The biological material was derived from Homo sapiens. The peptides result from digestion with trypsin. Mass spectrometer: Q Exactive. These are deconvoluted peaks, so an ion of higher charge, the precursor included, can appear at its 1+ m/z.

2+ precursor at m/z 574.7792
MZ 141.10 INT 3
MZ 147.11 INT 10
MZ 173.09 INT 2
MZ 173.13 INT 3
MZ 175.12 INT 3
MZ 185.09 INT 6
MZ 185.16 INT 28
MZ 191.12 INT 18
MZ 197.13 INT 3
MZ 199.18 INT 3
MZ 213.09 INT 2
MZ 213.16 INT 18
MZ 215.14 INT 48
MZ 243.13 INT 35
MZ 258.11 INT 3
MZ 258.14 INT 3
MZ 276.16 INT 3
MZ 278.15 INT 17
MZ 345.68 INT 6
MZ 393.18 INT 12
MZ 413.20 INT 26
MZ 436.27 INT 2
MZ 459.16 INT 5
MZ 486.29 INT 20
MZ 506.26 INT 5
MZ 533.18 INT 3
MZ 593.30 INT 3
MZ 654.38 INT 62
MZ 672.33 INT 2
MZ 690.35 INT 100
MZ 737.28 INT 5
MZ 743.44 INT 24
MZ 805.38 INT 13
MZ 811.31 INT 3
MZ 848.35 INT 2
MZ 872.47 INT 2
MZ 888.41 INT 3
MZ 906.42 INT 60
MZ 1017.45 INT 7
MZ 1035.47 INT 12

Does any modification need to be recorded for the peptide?
The answer is no.

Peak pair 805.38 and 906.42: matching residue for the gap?
Observed difference: 101.04. Matching residue: threonine (T). Residue mass: 101.05.

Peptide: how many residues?
10 amino acid residues.

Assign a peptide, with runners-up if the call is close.
LETDPSLDMK
Match confidence: 0.99

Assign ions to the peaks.
147.11 y1, 278.15 y2, 393.18 y3, 506.26 y4, 593.30 y5, 690.35 y6, 345.68 y6++, 805.38 y7, 906.42 y8, 1035.47 y9, 243.13 b2, 672.33 y6-H2O, 888.41 y8-H2O, 1017.45 y9-H2O, 215.14 a2, 185.09 int. PS, 213.09 int. DP, 413.20 int. DPSL